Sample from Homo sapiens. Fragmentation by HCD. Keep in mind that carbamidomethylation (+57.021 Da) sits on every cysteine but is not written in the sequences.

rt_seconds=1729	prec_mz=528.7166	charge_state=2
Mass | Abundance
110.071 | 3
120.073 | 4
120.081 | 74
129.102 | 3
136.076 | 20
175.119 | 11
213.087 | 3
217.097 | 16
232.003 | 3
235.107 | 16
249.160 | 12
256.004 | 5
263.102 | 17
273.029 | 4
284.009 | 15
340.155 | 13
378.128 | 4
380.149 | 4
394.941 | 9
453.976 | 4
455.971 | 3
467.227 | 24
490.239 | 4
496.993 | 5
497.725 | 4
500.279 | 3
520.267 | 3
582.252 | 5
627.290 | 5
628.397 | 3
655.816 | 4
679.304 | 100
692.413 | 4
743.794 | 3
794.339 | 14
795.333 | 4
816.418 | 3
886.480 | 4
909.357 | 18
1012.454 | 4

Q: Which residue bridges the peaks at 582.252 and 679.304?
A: Gap 97.052: proline (P), residue mass 97.053.

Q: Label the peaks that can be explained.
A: 175.119 = y1; 467.227 = y3; 582.252 = y4; 679.304 = y5; 340.155 = y5 2+; 909.357 = y7; 263.102 = b2; 378.128 = b3; 235.107 = a2; 213.087 = int N[+0.9840]P; 120.081 = Imm-F; 136.076 = Imm-Y

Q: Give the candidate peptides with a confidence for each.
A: FDN[+0.9840]PDYER (99%)

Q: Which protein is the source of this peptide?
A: Hypoxia-inducible factor 1-alpha inhibitor (HIF1AN, Q9NWT6), residues 244 to 251.